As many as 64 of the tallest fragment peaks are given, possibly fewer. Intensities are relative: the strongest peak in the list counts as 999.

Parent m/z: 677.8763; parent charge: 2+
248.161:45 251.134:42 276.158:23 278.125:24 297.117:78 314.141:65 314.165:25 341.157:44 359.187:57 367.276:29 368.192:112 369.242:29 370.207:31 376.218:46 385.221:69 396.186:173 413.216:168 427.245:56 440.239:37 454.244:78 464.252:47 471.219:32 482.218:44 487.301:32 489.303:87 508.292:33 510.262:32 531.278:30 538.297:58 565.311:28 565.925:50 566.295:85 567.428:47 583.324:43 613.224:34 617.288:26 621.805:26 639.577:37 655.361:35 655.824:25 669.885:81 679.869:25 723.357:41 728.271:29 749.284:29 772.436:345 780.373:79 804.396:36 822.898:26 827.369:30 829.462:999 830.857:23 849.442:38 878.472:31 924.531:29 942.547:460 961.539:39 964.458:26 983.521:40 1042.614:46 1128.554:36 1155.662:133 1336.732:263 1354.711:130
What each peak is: y2 (248.161) | y3 (376.218) | y4 (489.303) | y6 (772.436) | y7 (829.462) | y8 (942.547) | y10 (1155.662) | b3 (314.141) | b4 (413.216) | b6 (583.324) | y3-NH3 (359.187) | y8-H2O (924.531) | b3-NH3 (297.117) | b4-NH3 (396.186) | b5-H2O (508.292) | b6-H2O (565.311) | b6-NH3 (566.295) | b8-NH3 (849.442) | b9-H2O (961.539) | a4 (385.221) | int. IGPW (454.244)
Sequence: QANVIGPWIQTK (prob. 99%)
Mods: none
Formula: C62H99N17O17
Share of listed intensity explained: 61%
Protein: Alpha-actinin-1 (ACTN1, P12814)
Taxon: Homo sapiens
Precursor neutral mass: 1353.738 Da
Peptide ends: one end was not made by the enzyme
Order taken from the database: Q1-A2, P7-W8, T11-K12

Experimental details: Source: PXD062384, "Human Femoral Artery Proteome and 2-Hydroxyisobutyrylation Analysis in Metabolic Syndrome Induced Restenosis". Organism of origin: Homo sapiens. Digested with trypsin. Spectra were acquired on timsTOF Pro. Multiply charged fragments may be listed at their singly charged m/z, since the data were charge-deconvoluted.